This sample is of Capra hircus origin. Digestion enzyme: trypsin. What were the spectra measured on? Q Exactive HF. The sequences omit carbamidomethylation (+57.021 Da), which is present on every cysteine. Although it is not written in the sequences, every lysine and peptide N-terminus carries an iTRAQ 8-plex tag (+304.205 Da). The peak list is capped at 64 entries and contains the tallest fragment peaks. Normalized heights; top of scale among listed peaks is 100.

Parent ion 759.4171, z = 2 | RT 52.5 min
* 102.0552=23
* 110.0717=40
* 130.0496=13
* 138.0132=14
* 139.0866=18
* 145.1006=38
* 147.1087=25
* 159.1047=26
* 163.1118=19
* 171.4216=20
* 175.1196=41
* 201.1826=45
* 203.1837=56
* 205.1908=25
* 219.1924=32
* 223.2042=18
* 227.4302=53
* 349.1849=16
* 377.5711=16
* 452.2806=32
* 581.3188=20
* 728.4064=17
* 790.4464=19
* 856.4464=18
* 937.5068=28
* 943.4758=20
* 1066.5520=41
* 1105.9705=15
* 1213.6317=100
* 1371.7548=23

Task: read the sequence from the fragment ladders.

The precursor ion at m/z 759.4171 carries charge 2+, so its neutral mass is 1516.820 Da.

Stepping through the y ions from the C-terminus, beginning from water plus a proton (19.018):
y1 175.1196: +156.1018 = R
y3 349.1849: +174.0653 = perhaps S + S
y 790.4464: +441.2615 = a gap that this step does not resolve
y 937.5068: +147.0604 = F
y 1066.5520: +129.0452 = E
From the final y ion to the full peptide (MH+): 451.27 = F with the terminal +304.21

b fragments, read from the N-terminus, starting with one proton (1.007):
b1 452.2806: +451.2733 = F with the terminal +304.21
b2 581.3188: +129.0382 = E
b3 728.4064: +147.0876 = F
b4 856.4464: +128.0400 = Q
b5 943.4758: +87.0294 = S

b 943.4758 plus y 349.1849 differs from the neutral mass plus two protons by 226.17 = perhaps L/I + L/I

So far the sequence reads FEFQS[226.17][174.0653]R, with masses in place of the unread parts.

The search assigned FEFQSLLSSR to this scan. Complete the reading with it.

The gap of 226.17 is LL, calculated 226.168.
The gap of 174.0653 is SS, calculated 174.064.
Total: 1516.819 Da calculated, 1516.820 Da from the precursor.

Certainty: very strong
Fragment assignments:
imm(E): 102.0552
y_1: 175.1196
y_3: 349.1849
b_1: 452.2806
b_2: 581.3188
b_3: 728.4064
y_7: 790.4464
b_4: 856.4464
y_8: 937.5068
b_5: 943.4758
y_9: 1066.5520